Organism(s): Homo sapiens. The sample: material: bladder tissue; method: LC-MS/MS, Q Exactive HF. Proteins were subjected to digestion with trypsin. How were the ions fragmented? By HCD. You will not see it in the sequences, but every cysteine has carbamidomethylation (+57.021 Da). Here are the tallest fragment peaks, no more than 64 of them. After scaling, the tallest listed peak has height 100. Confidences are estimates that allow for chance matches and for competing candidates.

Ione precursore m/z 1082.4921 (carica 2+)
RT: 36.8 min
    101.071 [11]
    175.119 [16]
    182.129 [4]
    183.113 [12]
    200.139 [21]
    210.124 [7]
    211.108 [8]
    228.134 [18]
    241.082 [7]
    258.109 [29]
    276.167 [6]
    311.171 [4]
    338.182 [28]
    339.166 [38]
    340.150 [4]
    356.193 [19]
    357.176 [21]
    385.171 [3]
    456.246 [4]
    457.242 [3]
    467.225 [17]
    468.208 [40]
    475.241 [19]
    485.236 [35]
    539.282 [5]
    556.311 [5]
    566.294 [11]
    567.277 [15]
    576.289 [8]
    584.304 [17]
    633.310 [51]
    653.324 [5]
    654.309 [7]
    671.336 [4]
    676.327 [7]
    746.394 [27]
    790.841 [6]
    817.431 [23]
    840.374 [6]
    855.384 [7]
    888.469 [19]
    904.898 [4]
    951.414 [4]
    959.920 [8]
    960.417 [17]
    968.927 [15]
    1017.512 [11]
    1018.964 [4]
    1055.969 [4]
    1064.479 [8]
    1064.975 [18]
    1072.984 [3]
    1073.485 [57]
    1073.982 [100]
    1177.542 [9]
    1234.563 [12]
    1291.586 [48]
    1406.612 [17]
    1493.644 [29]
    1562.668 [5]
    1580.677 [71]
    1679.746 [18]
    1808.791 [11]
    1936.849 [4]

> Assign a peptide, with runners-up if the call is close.
QVQEVSSDGGCEAALGTHYR - high, 99%

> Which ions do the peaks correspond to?
m/z 101.07: a1
m/z 175.12: y1
m/z 200.14: a2
m/z 210.12: b2-H2O
m/z 211.11: b2-NH3
m/z 228.13: b2
m/z 258.11: internal QE
m/z 338.18: y2
m/z 339.17: b3-NH3
m/z 356.19: b3
m/z 357.18: internal VQE
m/z 456.25: internal VQEV
m/z 457.24: a4
m/z 467.23: b4-H2O
m/z 468.21: b4-NH3
m/z 475.24: y3
m/z 485.24: b4
m/z 556.31: a5
m/z 566.29: b5-H2O
m/z 567.28: b5-NH3
m/z 576.29: y4
m/z 584.30: b5
m/z 633.31: y5
m/z 653.32: b6-H2O
m/z 654.31: b6-NH3
m/z 671.34: b6
m/z 746.39: y6
m/z 790.84: y15(2+)
m/z 817.43: y7
m/z 840.37: y16(2+)
m/z 855.38: b8-H2O
m/z 888.47: y8
m/z 904.90: y17(2+)
m/z 959.92: y18-H2O(2+)
m/z 960.42: y18-NH3(2+)
m/z 968.93: y18(2+)
m/z 1017.51: y9
m/z 1073.49: precursor-H2O(2+)
m/z 1073.98: precursor-NH3(2+)
m/z 1177.54: y10
m/z 1234.56: y11
m/z 1291.59: y12
m/z 1406.61: y13
m/z 1493.64: y14
m/z 1562.67: y15-H2O
m/z 1580.68: y15
m/z 1679.75: y16
m/z 1808.79: y17
m/z 1936.85: y18